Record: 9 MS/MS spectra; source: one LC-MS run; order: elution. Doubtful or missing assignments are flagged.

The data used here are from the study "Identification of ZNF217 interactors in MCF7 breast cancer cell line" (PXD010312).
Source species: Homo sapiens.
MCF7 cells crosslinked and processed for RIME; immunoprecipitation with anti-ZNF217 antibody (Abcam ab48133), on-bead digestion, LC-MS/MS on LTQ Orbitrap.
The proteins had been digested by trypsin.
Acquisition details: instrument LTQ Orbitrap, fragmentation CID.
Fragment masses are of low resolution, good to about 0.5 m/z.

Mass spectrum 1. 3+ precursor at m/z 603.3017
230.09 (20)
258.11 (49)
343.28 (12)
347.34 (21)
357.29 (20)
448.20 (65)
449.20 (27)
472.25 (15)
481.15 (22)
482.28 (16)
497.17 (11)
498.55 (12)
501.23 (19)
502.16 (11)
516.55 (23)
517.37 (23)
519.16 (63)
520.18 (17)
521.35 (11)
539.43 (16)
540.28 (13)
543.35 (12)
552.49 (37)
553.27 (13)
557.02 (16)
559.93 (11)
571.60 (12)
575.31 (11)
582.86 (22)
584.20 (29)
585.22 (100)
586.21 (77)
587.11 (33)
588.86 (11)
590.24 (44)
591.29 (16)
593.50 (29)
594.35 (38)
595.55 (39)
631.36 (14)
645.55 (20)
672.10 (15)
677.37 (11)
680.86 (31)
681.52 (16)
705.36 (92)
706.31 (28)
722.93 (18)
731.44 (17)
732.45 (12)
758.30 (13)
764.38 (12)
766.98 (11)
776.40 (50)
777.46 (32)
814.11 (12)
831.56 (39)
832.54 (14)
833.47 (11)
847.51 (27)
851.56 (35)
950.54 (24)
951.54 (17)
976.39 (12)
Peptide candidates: no peptide assigned

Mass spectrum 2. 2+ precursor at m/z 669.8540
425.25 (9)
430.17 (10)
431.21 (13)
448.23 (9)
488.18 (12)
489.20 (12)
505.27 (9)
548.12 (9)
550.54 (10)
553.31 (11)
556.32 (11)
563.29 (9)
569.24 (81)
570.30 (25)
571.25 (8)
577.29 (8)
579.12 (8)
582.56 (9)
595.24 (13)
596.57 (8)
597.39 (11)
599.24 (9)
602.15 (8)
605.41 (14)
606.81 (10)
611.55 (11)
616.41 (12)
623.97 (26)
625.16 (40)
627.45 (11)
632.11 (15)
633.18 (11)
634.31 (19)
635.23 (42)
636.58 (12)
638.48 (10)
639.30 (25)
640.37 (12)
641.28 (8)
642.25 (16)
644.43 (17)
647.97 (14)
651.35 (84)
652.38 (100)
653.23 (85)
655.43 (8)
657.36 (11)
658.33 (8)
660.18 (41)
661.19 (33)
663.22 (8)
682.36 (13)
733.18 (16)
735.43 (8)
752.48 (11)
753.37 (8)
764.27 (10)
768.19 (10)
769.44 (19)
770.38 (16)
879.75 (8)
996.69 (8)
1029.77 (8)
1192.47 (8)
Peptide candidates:
1. GAVDGGLSIPHSTK (confidence 0.98)
PTMs: none; Calculated mass: 1337.6939 Da; Protein match: Large ribosomal subunit protein uL18 (RPL5, P46777); Residues: 165-178; Organism: Homo sapiens
Annotated peaks: y11++ = 556.32, y5 = 569.24, b8-H2O = 639.30, b8-H2O M+1 = 640.37, b8 = 657.36, y6 = 682.36, y7 = 769.44, y10 = 996.69

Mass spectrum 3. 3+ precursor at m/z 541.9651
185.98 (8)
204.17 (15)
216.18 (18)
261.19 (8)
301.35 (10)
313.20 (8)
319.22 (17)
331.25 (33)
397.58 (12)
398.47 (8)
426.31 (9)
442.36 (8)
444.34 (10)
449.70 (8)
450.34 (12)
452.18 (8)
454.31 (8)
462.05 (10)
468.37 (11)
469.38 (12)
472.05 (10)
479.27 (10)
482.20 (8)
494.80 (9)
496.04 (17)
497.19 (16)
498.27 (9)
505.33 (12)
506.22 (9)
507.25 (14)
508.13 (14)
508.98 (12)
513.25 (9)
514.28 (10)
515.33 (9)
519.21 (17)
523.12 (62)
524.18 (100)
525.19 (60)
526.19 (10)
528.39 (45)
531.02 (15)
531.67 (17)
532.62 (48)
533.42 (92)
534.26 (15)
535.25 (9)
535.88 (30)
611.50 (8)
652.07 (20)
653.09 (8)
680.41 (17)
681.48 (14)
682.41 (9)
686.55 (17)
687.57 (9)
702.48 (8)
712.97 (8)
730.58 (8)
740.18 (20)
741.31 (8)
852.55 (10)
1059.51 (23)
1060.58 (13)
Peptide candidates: no peptide assigned

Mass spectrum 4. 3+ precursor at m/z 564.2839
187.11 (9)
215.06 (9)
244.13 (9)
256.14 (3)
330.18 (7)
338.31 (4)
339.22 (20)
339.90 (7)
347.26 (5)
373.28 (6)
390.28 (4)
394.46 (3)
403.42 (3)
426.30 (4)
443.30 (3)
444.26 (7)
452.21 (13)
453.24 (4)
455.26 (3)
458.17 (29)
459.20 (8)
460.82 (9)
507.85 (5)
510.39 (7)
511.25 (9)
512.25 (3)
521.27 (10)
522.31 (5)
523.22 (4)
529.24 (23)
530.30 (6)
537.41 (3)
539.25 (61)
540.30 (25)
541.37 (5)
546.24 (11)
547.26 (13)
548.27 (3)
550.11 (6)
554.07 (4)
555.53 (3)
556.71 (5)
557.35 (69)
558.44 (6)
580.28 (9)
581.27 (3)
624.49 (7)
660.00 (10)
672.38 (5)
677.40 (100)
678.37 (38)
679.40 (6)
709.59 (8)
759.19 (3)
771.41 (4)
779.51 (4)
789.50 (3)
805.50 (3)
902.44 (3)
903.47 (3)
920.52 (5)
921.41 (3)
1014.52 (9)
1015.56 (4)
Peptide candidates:
1. SSVVALDVDQPGANYR (confidence 0.99)
PTMs: none; Calculated mass: 1689.8322 Da; Protein match: Zinc finger protein 217 (ZNF217, O75362); Residues: 922-937; Organism: Homo sapiens
Annotated peaks: b4++ = 187.11, b3-H2O = 256.14, y2 = 338.31, y6++ = 339.22, b4 = 373.28, b5-H2O = 426.30, b5 = 444.26, y3 = 452.21, y3 M+1 = 453.24, y8++ = 460.82, b10++ = 507.85, y9++ = 510.39, b6-H2O = 539.25, b6-H2O M+1 = 540.30, b11-H2O++ = 547.26, b6 = 557.35, b6 M+1 = 558.44, y5 = 580.28, y5 M+1 = 581.27, y11++ = 624.49, y12++ = 660.00, b7 = 672.38, y6 or b14++ = 677.40, y13++ = 709.59, b8 = 771.41, y7 = 805.50, y8-H2O = 902.44, y8 = 920.52, y8 M+1 = 921.41, b10 = 1014.52, b10 M+1 = 1015.56

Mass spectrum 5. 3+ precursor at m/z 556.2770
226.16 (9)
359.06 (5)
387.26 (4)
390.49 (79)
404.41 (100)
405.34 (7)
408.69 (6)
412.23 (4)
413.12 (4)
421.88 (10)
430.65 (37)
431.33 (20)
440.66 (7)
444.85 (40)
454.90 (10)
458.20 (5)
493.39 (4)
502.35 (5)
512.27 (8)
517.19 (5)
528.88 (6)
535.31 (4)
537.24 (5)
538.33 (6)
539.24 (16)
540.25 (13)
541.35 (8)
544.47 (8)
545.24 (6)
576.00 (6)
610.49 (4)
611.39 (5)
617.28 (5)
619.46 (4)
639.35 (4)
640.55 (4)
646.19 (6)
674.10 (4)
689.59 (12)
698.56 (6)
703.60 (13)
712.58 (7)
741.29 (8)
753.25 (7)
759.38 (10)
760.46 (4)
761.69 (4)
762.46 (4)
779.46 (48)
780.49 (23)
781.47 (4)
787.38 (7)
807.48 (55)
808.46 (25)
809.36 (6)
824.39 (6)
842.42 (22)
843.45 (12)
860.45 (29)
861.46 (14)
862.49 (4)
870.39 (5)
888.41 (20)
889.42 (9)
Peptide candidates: unassigned

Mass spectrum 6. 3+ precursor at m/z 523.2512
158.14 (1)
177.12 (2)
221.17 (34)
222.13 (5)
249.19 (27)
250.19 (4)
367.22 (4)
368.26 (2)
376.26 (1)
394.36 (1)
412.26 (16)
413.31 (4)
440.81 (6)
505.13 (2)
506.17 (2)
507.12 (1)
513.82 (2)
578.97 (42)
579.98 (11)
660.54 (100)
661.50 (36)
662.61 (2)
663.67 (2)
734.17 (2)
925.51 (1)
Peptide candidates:
1. TFYPEVLM[+15.9949]MHQR (confidence 0.45)
2. TFYPEVLMM[+15.9949]HQR (confidence 0.40)
Too few site-determining ions to place the modification firmly.
Protein match: Zinc finger protein 217 (ZNF217, O75362); Residues: 719-730; Organism: Homo sapiens
Annotated peaks, taking the likeliest candidate: a2 = 221.17, b2 = 249.19, b3 = 412.26, b3 M+1 = 413.31, y10+++ = 440.81, y9++ = 578.97, y10++ = 660.54, y11++ = 734.17

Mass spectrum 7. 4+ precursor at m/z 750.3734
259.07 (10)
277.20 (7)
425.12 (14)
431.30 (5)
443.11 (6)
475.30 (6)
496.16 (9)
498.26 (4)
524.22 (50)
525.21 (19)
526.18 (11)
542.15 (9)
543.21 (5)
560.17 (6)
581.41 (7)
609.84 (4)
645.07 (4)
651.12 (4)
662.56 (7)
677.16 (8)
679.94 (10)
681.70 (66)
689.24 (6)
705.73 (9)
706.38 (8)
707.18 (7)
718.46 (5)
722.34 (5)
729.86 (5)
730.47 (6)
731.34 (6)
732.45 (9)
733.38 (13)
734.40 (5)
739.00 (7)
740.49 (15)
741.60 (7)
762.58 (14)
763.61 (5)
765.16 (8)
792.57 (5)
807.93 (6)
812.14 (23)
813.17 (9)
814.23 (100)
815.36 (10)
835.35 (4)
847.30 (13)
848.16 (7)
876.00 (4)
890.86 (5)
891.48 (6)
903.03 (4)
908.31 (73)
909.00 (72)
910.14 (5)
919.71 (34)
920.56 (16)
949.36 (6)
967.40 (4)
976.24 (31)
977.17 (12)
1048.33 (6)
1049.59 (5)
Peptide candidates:
1. EM[+15.9949]PSVFQNVLGSAVLSPAHKDTQDFHK (confidence 0.99)
PTMs: oxidation on M2; Calculated mass: 2997.4655 Da; Protein match: Zinc finger protein 217 (ZNF217, O75362); Residues: 578-604; Organism: Homo sapiens
Annotated peaks: b2-H2O = 259.07, b2 = 277.20, y3 = 431.30, b5-H2O = 542.15, b5 = 560.17, b13-H2O++ = 679.94, y12++ = 705.73, y13++ = 762.58, y14++ = 812.14, y22+++ = 814.23, b7 = 835.35, y15++ = 847.30, y25+++ = 908.31, y17++ = 919.71, b8 = 949.36, y18++ = 976.24, b9 = 1048.33

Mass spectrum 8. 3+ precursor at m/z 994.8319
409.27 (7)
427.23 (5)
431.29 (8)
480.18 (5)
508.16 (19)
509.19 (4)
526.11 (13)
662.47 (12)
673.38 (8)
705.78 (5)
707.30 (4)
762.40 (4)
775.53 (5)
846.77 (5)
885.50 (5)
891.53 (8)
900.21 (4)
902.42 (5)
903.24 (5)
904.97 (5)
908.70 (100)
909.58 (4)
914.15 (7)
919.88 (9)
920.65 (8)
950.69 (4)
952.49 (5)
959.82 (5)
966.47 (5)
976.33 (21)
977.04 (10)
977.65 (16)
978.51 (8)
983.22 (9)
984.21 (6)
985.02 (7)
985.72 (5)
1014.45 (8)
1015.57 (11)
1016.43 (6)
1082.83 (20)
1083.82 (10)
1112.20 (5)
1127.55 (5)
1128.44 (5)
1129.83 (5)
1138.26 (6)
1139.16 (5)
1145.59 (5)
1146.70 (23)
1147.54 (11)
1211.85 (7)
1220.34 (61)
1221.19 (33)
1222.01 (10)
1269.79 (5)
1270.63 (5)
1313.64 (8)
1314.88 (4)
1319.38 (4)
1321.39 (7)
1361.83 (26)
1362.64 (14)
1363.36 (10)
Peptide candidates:
1. EMPSVFQNVLGSAVLSPAHKDTQDFHK (confidence 0.99)
PTMs: none; Calculated mass: 2981.4705 Da; Protein match: Zinc finger protein 217 (ZNF217, O75362); Residues: 578-604; Organism: Homo sapiens
Annotated peaks: b4-H2O = 427.23, y3 = 431.29, b5-H2O = 526.11, y11++ = 662.47, b6-H2O = 673.38, y13++ = 762.40, y6 = 775.53, y17++ = 919.88, y18++ = 976.33, b19++ = 983.22, b9-H2O = 1014.45, b9-NH3 = 1015.57, b9-NH3 M+1 = 1016.43, y20++ = 1082.83, b10-H2O = 1127.55, b10 = 1145.59, y22++ = 1220.34, y23++ = 1269.79, y24++ = 1313.64, y25++ = 1361.83

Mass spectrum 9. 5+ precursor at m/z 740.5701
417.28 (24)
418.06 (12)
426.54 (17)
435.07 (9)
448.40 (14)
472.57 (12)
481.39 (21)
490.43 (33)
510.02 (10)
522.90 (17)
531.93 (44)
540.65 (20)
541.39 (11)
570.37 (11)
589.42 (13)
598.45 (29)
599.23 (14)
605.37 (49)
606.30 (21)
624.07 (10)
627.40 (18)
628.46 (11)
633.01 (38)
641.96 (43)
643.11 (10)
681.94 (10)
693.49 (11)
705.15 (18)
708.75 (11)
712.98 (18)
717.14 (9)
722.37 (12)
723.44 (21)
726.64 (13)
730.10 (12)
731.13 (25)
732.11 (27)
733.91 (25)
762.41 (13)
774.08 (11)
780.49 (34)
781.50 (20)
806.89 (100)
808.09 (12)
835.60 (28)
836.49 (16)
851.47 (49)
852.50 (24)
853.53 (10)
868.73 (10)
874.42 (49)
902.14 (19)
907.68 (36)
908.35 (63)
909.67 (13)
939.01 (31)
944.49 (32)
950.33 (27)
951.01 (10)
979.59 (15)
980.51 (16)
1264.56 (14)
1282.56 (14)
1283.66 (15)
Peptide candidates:
1. KTAFGTSSAQTDSPQGGMPSSREDFLQLFNLRPK (confidence 0.90)
PTMs: none; Calculated mass: 3697.8159 Da; Protein match: Zinc finger protein 217 (ZNF217, O75362); Residues: 241-274; Organism: Homo sapiens
Annotated peaks: b9++ = 426.54, b4 = 448.40, b10++ = 490.43, b6-NH3 or b12-H2O++ = 589.42, b12++ = 598.45, y5 = 627.40, b13++ = 641.96, b7 or y17+++ = 693.49, b8-H2O = 762.41, b8 = 780.49, b8 M+1 = 781.50, y21+++ = 806.89, b9 = 851.47, b9 M+1 = 852.50, y24+++ = 907.68, y25+++ = 950.33, b10 = 979.59, b13-H2O = 1264.56, b13 = 1282.56